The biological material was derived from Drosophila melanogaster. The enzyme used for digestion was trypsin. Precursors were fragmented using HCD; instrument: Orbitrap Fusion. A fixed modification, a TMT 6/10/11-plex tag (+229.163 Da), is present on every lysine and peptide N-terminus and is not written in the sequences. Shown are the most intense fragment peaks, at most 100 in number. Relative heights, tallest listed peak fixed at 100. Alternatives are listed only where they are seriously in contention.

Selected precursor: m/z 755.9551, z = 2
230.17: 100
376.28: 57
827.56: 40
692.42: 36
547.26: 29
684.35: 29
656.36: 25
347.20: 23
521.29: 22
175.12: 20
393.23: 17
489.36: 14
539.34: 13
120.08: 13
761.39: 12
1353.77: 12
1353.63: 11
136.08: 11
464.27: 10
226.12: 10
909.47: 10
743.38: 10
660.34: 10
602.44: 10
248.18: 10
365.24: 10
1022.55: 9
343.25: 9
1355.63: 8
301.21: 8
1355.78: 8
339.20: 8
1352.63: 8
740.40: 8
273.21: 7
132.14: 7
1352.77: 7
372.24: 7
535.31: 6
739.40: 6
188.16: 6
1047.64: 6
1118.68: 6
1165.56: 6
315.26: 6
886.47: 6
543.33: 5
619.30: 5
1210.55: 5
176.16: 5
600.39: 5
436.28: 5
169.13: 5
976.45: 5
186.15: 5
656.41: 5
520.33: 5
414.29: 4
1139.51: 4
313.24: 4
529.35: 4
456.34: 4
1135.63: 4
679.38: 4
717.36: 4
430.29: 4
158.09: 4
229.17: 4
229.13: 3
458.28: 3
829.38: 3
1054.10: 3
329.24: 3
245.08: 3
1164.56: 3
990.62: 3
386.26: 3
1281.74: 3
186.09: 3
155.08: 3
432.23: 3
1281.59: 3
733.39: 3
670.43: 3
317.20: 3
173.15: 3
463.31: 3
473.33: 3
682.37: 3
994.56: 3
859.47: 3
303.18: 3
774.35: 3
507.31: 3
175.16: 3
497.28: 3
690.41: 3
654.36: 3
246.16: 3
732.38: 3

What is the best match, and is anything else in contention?
YAGYPQLIK
Estimated probability: 99%
Close rivals: none close

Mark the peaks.
136.08 = immonium Y | 230.17 = cleaved tag | 339.20 = int PQL | 365.24 = a1+ | 376.28 = y1+ | 393.23 = b1+ | 436.28 = a2+ | 464.27 = b2+ | 489.36 = y2+ | 521.29 = b3+ | 602.44 = y3+ | 656.36 = a4+ | 684.35 = b4+ | 827.56 = y5+ | 909.47 = b6+ | 990.62 = y6+ | 994.56 = a7+ | 1022.55 = b7+ | 1047.64 = y7+ | 1118.68 = y8+ | 1135.63 = b8+
Further peaks fit a co-eluting peptide: AAYFGFYDTAR/2 at m/z 755.88, with 175.12 = y1+ | 246.16 = y2+ | 347.20 = y3+ | 372.24 = b2+ | 535.31 = b3+ | 682.37 = b4+ | 739.40 = b5+ | 829.38 = y7+ | 886.47 = b6+ | 976.45 = y8+ | 1139.51 = y9+ | 1164.56 = b8+ | 1210.55 = y10+